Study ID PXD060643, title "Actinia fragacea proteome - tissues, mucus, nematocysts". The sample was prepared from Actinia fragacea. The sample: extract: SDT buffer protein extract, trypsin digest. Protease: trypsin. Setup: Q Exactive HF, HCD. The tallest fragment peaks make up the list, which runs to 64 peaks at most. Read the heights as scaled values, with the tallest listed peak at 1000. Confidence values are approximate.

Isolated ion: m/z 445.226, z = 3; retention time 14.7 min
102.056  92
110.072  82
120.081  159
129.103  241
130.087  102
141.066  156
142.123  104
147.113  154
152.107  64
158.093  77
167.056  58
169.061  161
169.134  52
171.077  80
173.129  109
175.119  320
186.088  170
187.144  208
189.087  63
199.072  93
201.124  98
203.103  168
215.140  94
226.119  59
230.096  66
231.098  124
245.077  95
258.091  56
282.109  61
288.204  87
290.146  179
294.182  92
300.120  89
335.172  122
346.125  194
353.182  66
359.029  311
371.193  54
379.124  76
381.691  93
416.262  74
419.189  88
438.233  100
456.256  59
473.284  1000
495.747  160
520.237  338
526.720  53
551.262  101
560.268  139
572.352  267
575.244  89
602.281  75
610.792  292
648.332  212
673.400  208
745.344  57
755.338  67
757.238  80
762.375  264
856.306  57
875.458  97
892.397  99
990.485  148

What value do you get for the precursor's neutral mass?
A neutral mass of 1332.656 Da follows from (m/z − 1.00728) × 3.

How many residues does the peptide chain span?
11 residues in total.

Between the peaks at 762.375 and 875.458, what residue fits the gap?
Between the peaks lies a gap of 113.083, matching leucine or isoleucine (L/I), for which the residue mass is 113.084.

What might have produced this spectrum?
LTEDLNKTEDR
Match confidence: confident, 99%

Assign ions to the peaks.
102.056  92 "imm E"
110.072  82 "unknown"
120.081  159 "unknown"
129.103  241 "unknown"
130.087  102 "unknown"
141.066  156 "unknown"
142.123  104 "unknown"
147.113  154 "unknown"
152.107  64 "unknown"
158.093  77 "y1-NH3"
167.056  58 "unknown"
169.061  161 "unknown"
169.134  52 "unknown"
171.077  80 "unknown"
173.129  109 "unknown"
175.119  320 "y1"
186.088  170 "unknown"
187.144  208 "a2"
189.087  63 "unknown"
199.072  93 "unknown"
201.124  98 "unknown"
203.103  168 "unknown"
215.140  94 "b2"
226.119  59 "unknown"
230.096  66 "unknown"
231.098  124 "unknown"
245.077  95 "unknown"
258.091  56 "unknown"
282.109  61 "unknown"
288.204  87 "unknown"
290.146  179 "y2"
294.182  92 "unknown"
300.120  89 "unknown"
335.172  122 "unknown"
346.125  194 "internal TED"
353.182  66 "unknown"
359.029  311 "unknown"
371.193  54 "unknown"
379.124  76 "unknown"
381.691  93 "y6^2+"
416.262  74 "unknown"
419.189  88 "y3"
438.233  100 "y7^2+"
456.256  59 "unknown"
473.284  1000 "unknown"
495.747  160 "y8^2+"
520.237  338 "y4"
526.720  53 "unknown"
551.262  101 "y9-H2O^2+"
560.268  139 "y9^2+"
572.352  267 "unknown"
575.244  89 "unknown"
602.281  75 "y10-NH3^2+"
610.792  292 "y10^2+"
648.332  212 "y5"
673.400  208 "unknown"
745.344  57 "y6-NH3"
755.338  67 "unknown"
757.238  80 "unknown"
762.375  264 "y6"
856.306  57 "unknown"
875.458  97 "y7"
892.397  99 "unknown"
990.485  148 "y8"

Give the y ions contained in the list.
y1, y2, y3, y4, y5, y6, y7, y8, y9 and y10.

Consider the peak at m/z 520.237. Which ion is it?
The identity of the m/z 520.237 peak is y4: the last 4 residues (TEDR), charge 1+.